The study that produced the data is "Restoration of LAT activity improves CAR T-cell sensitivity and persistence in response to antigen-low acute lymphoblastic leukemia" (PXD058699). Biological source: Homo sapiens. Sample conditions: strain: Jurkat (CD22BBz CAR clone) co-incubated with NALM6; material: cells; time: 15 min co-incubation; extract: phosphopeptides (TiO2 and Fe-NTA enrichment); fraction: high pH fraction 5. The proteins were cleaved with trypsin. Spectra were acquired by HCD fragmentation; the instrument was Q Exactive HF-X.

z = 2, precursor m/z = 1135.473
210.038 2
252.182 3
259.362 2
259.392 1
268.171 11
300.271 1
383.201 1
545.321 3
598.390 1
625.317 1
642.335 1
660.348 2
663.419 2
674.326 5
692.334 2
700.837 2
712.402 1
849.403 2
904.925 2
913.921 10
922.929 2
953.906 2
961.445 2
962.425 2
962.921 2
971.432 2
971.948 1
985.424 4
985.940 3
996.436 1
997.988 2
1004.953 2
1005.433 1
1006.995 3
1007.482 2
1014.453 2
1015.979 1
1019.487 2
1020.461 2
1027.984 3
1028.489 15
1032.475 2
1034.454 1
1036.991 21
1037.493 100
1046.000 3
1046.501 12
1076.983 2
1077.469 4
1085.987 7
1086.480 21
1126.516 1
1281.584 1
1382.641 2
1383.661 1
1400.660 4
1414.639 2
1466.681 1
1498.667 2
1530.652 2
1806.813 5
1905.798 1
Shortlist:
#1 K[+4.0251]DELS[+79.9663]DWS[+79.9663]LAGEDDR[+6.0201]DSR[+6.0201] (confidence 0.99)
Modifications: a SILAC label on K1, phosphorylation on S5, phosphorylation on S8, a heavy SILAC label on R15 and a heavy SILAC label on R18
Formula: C73[13C]12H130[2H]4N26O42P2
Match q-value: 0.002
Precursor neutral mass: 2268.931 Da
Peak identities: y2 = 268.171; y3 = 383.201; y4 = 545.321; y5-H2O = 642.335; y5 = 660.348; b6-H3PO4 = 674.326; y12-H3PO4 2+ = 700.837; y8 = 961.445; y16-H3PO4 2+ = 962.921; y9-H2O = 1014.453; y9 = 1032.475; parent-H3PO4 2+ = 1086.480; y12-H3PO4 = 1400.660